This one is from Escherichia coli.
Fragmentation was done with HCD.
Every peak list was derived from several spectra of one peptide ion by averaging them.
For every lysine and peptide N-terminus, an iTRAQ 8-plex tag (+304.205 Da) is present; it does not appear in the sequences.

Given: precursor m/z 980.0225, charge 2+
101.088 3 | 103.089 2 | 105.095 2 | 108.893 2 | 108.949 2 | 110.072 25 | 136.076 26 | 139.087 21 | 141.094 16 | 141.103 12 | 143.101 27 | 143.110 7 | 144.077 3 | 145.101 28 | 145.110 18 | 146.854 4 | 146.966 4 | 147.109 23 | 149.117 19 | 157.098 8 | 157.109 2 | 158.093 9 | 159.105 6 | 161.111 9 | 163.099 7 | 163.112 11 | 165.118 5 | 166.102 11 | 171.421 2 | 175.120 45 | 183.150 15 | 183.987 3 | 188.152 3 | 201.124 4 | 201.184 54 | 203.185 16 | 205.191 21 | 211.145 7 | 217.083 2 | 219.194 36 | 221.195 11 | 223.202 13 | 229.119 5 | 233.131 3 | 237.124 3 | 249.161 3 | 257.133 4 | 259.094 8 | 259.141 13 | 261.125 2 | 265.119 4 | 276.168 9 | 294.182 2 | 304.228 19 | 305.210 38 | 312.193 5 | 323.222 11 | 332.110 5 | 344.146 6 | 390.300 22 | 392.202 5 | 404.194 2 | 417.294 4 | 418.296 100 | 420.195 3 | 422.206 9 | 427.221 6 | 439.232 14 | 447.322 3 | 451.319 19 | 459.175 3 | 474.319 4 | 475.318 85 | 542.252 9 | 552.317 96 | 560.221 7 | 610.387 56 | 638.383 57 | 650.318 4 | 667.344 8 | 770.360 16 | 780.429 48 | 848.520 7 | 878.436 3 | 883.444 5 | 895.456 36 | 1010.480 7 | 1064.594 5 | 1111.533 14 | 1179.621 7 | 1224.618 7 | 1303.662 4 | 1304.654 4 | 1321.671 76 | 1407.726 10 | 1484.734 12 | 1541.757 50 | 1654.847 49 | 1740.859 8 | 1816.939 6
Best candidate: LGYPITDDLDIYTR
Confidence: confident, 99%
Not ruled out: none in contention
Protein match: Outer membrane protein A (ompA, P0A910)
Residues: 104-117
Protein's organism: Escherichia coli
Explained peaks:
* 175.120 = y1
* 276.168 = y2
* 439.232 = y3
* 552.317 = y4
* 667.344 = y5
* 780.429 = y6
* 895.456 = y7
* 1010.480 = y8
* 1111.533 = y9
* 1224.618 = y10
* 1321.671 = y11
* 1484.734 = y12
* 1541.757 = y13
* 418.296 = b1
* 475.318 = b2
* 638.383 = b3
* 848.520 = b5
* 1064.594 = b7
* 1179.621 = b8
* 1407.726 = b10
* 157.109 = y1-18
* 158.093 = y1-17
* 259.141 = y2-17
* 422.206 = y3-17
* 650.318 = y5-17
* 878.436 = y7-17
* 1303.662 = y11-18
* 1304.654 = y11-17
* 390.300 = a1
* 447.322 = a2
* 610.387 = a3
* 183.150 = internal PI-28
* 201.124 = internal DL-28
* 211.145 = internal PI
* 217.083 = internal TD
* 229.119 = internal DL
* 233.131 = internal YP-28
* 237.124 = internal YT-28
* 261.125 = internal YP
* 265.119 = internal YT
* 294.182 = internal PIT-18
* 312.193 = internal PIT
* 332.110 = internal TDD
* 344.146 = internal DDL
* 427.221 = internal PITD
* 459.175 = internal DDLD
* 542.252 = internal PITDD
* 136.076 = imm. Y
* 305.210 = intact tag